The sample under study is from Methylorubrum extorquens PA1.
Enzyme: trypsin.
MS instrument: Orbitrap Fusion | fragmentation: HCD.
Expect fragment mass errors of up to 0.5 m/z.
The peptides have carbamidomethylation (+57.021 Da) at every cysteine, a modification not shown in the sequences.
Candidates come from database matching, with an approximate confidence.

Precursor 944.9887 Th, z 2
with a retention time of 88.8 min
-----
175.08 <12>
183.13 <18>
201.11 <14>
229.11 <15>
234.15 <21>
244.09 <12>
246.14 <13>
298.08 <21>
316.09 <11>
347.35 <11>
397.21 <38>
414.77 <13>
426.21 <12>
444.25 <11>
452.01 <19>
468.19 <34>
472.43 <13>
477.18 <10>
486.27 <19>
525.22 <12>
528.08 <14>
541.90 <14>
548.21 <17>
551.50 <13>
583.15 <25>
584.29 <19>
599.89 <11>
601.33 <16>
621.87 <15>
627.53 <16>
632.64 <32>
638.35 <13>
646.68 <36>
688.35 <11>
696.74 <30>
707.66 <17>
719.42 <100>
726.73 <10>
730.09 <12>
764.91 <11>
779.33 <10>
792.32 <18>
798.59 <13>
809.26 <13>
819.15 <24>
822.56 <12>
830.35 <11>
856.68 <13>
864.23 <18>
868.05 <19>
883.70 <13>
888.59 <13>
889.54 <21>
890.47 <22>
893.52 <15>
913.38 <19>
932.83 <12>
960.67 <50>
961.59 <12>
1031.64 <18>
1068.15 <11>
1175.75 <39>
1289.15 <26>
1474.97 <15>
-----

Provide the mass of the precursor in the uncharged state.
Computed: 1887.963 Da. Method: (m/z − 1.00728) × 2.

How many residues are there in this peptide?
20 residues.

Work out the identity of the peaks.
201.11 a2 | 229.11 b2 | 234.15 y2 | 298.08 b3-H2O | 316.09 b3 | 347.35 y3 | 397.21 b4-H2O | 468.19 b5-H2O | 486.27 b5 | 601.33 b6 | 632.64 y6 | 719.42 y7 | 889.54 y9 | 960.67 y10 | 961.59 y10 M+1 | 1031.64 y11 | 1175.75 y13 | 1474.97 y16

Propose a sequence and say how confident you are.
DLSVADLGSAAGISPGMISK - 99%